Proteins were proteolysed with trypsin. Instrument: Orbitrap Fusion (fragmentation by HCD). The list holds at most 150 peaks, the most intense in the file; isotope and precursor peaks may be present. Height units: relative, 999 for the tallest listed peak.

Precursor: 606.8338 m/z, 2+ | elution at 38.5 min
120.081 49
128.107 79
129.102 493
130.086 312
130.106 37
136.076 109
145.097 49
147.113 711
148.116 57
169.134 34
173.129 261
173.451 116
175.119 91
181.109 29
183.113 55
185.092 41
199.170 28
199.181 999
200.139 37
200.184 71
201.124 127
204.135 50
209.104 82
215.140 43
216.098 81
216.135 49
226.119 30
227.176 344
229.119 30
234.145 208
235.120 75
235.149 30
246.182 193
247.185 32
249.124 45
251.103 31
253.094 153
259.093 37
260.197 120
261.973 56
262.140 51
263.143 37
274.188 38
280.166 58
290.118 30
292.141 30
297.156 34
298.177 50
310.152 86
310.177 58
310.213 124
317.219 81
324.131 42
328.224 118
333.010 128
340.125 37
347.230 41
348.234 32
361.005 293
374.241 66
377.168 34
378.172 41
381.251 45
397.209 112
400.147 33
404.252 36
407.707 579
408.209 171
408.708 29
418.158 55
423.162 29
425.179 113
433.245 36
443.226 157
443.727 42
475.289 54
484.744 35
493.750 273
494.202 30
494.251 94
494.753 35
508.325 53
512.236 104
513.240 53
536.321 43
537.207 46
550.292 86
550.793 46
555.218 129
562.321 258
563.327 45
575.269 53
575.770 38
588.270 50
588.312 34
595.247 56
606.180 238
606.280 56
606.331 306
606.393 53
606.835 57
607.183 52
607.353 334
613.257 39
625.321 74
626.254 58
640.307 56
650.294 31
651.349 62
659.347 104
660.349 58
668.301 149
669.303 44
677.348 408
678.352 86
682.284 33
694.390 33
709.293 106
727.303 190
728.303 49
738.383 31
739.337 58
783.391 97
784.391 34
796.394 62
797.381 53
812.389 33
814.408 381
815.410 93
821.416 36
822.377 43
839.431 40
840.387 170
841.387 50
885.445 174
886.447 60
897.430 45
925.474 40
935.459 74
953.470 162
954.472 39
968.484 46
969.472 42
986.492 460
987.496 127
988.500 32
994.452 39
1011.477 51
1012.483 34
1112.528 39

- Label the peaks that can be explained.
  [(147.113, "y1"), (260.197, "y2"), (374.241, "y3"), (475.289, "y4"), (562.321, "y5"), (677.348, "y6"), (814.408, "y7"), (407.707, "y7^2"), (885.445, "y8"), (443.226, "y8^2"), (986.492, "y9"), (493.750, "y9^2"), (550.292, "y10^2"), (227.176, "b2"), (328.224, "b3"), (536.321, "b5"), (651.349, "b6"), (738.383, "b7"), (839.431, "b8"), (953.470, "b9"), (129.102, "y1-H2O"), (130.086, "y1-NH3"), (796.394, "y7-H2O"), (797.381, "y7-NH3"), (968.484, "y9-H2O"), (969.472, "y9-NH3"), (484.744, "y9-H2O^2"), (310.213, "b3-H2O"), (381.251, "b4-H2O"), (821.416, "b8-H2O"), (935.459, "b9-H2O"), (199.181, "a2"), (508.325, "a5"), (925.474, "a9"), (606.835, "precursor^2"), (181.109, "AH-CO internal"), (209.104, "AH internal"), (215.140, "IT internal"), (216.098, "TN internal"), (253.094, "HD internal"), (292.141, "TAH-H2O internal"), (310.152, "TAH internal"), (324.131, "AHD internal"), (340.125, "HDS internal"), (418.158, "DSTN internal"), (425.179, "TAHD internal"), (130.106, "y1-H2O 13C"), (148.116, "y1 13C"), (200.184, "a2 13C"), (408.209, "y7^2 13C"), (408.708, "y7^2 13C2"), (443.727, "y8^2 13C"), (494.251, "y9^2 13C"), (494.753, "y9^2 13C2"), (550.793, "y10^2 13C"), (563.327, "y5 13C"), (678.352, "y6 13C"), (815.410, "y7 13C"), (886.447, "y8 13C"), (954.472, "b9 13C"), (987.496, "y9 13C"), (988.500, "y9 13C2")]

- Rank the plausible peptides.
  LITAHDSTNIK - high

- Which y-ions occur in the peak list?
  y1, y2, y3, y4, y5, y6, y7, y8, y9 and y10.

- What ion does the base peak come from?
  m/z 199.181 is a2: the first 2 residues (LI), charge 1+, minus CO.

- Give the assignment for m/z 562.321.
  m/z 562.321 is y5: the last 5 residues (STNIK), charge 1+.

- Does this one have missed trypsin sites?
  Missed sites: 0.